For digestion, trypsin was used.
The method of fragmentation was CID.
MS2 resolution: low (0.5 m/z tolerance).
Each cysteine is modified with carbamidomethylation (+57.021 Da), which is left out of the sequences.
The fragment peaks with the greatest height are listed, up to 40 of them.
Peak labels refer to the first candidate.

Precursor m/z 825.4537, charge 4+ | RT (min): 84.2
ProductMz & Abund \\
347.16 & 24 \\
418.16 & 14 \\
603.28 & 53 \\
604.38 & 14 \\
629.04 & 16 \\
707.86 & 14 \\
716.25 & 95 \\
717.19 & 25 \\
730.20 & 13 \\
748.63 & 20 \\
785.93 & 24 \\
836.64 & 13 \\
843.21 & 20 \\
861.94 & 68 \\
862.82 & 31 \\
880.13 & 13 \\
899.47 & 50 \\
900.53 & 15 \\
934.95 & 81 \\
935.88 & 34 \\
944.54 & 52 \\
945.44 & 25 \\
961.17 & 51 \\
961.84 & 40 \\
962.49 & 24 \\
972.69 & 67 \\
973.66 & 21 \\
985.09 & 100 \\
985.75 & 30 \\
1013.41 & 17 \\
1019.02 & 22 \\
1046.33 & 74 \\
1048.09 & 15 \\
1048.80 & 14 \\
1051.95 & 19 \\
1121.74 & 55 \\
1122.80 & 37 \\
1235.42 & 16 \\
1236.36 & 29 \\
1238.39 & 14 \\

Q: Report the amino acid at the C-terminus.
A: The residue is lysine (K).

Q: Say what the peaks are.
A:
985.09: b29+++
716.25: y7
934.95: b19++
861.94: b25+++ or b18-H2O++
972.69: y19++
1121.74: b22++
603.28: y6
944.54: y9
961.17: b28+++
899.47: b26+++
717.19: y7 13C
945.44: y9 13C
785.93: b23+++
347.16: y3
629.04: b12++
1235.42: b24++
1048.09: b21++
1238.39: y24++
418.16: y4
604.38: y6 13C
880.13: y16++
836.64: y15++

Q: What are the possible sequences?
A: ELAAKPDVDGFLVGGASLKPEFIDIINAATVK - confident, 99%

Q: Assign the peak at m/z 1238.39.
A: Peak at m/z 1238.39, assigned y24++: the last 24 residues (DGFLVGGASLKPEFIDIINAATVK), charge 2+.

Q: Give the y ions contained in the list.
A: y3, y4, y6, y7, y9, y15, y16, y19 and y24.

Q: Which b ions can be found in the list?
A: b12, b19, b21, b22, b23, b24, b26, b28 and b29.

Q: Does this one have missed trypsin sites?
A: It has none.